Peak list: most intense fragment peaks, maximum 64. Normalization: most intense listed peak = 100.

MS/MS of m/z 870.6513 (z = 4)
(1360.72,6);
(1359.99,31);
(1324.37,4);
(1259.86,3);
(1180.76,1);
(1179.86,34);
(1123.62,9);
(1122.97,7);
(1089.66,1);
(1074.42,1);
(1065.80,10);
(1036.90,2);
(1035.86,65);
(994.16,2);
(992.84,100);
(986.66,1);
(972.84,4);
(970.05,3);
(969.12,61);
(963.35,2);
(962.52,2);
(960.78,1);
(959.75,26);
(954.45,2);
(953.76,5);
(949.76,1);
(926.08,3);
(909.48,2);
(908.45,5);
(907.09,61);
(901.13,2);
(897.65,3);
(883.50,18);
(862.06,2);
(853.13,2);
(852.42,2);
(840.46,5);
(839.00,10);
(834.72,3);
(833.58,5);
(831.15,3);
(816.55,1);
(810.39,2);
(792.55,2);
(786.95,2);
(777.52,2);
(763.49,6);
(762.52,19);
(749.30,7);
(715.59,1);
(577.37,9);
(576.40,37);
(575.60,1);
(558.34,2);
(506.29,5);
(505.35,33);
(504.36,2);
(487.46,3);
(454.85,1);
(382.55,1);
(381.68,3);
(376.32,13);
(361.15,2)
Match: [+229.1629]-HPEAEDPSAEHPWC[+57.0215]AWDIC[+57.0215]EAWAEK[+229.1629]
Estimated probability: 99%
Modifications: a TMT 6/10/11-plex tag on the N-terminus, carbamidomethylation on C14, carbamidomethylation on C19 and a TMT 6/10/11-plex tag on K25
Calculated monoisotopic mass: 3478.5753 Da
Explained intensity: 80%
Backbone bonds with an ion: 10 of 24
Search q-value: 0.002
From protein: Guanine nucleotide-binding protein-like 1 (GNL1, P36915)
Protein positions: 461-485
Species: Homo sapiens
Order not fixed by the main ion series: H1-D6, P7-W16
Peak identities:
y1	376.32
y4(2+)	381.68
y2	505.35
y2+i	506.29
y3	576.40
y3+i	577.37
y4	762.52
y4+i	763.49
y5	833.58
y5+i	834.72
b20(3+)	883.50
b21(3+)	907.09
b6	908.45
b6+i	909.48
b22(3+)	969.12
b23(3+)	992.84
b24(3+)	1035.86
b16(2+)	1065.80
b17(2+)	1122.97
b18(2+)	1179.86
b19(2+)	1259.86
b20(2+)	1324.37
b21(2+)	1359.99

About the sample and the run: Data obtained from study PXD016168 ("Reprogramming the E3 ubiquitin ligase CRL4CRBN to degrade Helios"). This one is from Homo sapiens. The study develops small-molecule molecular glues that reprogram the CRL4-CRBN E3 ligase to degrade the Treg transcription factor Helios. Global proteomics in Jurkat cells treated with DMSO (triplicate) or 1 µM of compound ALV1 or ALV2 for 4 hours assesses degradation selectivity, with all conditions multiplexed in one TMT 11-plex pool analysed as 24 fractions. Protease: trypsin. MS/MS on Orbitrap Fusion Lumos, fragmentation by CID. Fragment masses are of low resolution, good to about 0.5 m/z.